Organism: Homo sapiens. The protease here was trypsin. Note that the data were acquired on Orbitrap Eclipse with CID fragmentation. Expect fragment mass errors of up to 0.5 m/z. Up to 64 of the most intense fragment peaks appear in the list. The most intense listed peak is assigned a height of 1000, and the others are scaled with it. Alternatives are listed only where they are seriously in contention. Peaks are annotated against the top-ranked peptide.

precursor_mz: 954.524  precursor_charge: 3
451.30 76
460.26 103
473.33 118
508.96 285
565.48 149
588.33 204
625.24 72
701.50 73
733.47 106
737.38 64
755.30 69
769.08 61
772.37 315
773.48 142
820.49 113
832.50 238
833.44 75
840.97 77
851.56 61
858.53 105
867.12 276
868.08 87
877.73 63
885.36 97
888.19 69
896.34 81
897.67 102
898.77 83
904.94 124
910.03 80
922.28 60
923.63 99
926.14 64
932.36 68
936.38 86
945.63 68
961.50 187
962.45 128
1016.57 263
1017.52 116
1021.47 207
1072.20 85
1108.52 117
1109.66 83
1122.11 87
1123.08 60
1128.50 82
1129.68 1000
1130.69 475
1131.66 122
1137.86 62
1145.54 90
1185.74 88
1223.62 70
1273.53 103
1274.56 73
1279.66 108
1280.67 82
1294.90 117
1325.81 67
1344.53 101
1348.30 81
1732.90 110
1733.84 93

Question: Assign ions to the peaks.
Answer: {"y3 +WVR": 460.26, "y4 +Q": 588.33, "y5 +L": 701.50, "y7 +PY": 961.50, "y8 +F": 1108.52, "y10 +GN": 1279.66, "y12²⁺ +EQ": 769.08, "y14 +PV": 1732.90, "y14²⁺": 867.12, "y15²⁺ +L": 923.63, "b4": 733.47, "b5 +V": 832.50, "b6 +I": 945.63, "b6²⁺": 473.33, "b7 +A": 1016.57, "b7²⁺": 508.96, "b8²⁺ +L": 565.48, "b10 +PV": 1325.81, "b13²⁺ +EQG": 820.49, "b14²⁺ +N": 877.73, "b18²⁺": 1137.86, "b20²⁺ +QW": 1294.90, "b21²⁺ +V": 1344.53, "b17-H2O²⁺": 1072.20, "b8 or y19²⁺": 1129.68, "b5 13C": 833.44, "y7 13C": 962.45, "b7 13C": 1017.52, "y8 13C": 1109.66, "y10 13C": 1280.67, "y14 13C": 1733.84}

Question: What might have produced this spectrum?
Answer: [TMTpro]-EVAEVIALPVEQGNFPYLQWVR
Chance of being right: 99%

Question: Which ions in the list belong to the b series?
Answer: b4, b5, b6, b7, b8, b10, b13, b14, b18, b20 and b21.

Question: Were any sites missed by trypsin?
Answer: No.

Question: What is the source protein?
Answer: Protein CutA (CUTA, O60888), residues 144 to 165.